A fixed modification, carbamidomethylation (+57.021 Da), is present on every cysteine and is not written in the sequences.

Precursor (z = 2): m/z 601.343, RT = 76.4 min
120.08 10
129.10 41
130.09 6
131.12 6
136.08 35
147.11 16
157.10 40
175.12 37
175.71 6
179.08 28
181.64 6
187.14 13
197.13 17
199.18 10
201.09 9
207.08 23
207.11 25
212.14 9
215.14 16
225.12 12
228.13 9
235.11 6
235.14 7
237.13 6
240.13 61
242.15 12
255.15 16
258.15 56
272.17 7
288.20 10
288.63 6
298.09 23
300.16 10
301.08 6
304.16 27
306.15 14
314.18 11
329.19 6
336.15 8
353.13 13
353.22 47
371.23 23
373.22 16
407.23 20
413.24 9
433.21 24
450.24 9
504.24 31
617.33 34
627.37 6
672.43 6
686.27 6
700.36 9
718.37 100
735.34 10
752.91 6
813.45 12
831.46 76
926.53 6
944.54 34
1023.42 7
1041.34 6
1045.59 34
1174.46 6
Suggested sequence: [+43.0058]-LTLLTLAEER (confidence 99%)
PTMs: carbamylation on the N-terminus
Chemical formula: C52H92N14O18
Theoretical neutral mass: 1200.6714 Da
Intensity explained: 63%
Bond coverage: 9 of 9
Protein: Protein THEMIS (THEMIS, Q8N1K5)
Protein positions: 568-577
Residues the ladder does not order: none
Marked peaks: 129.10 [a1], 157.10 [b1], 175.12 [y1], 187.14 [internal TL-CO], 197.13 [internal TL-H2O], 201.09 [internal AE], 215.14 [internal TL], 240.13 [b2-H2O], 258.15 [b2], 304.16 [y2], 353.22 [b3-H2O], 371.23 [b3], 407.23 [y7-H2O^2+], 433.21 [y3], 504.24 [y4], 617.33 [y5], 700.36 [y6-H2O], 718.37 [y6], 813.45 [y7-H2O], 831.46 [y7], 926.53 [y8-H2O], 944.54 [y8], 1045.59 [y9]

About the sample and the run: Source organism: Homo sapiens. The sample: clinical group: histologically normal; time: adult; material: CD4+ T cells; extract: basic reversed-phase peptide fractionation; method: basic reversed-phase fractionation, LTQ Orbitrap Elite; fraction: 14. Digested with trypsin. Ion dissociation was performed by HCD.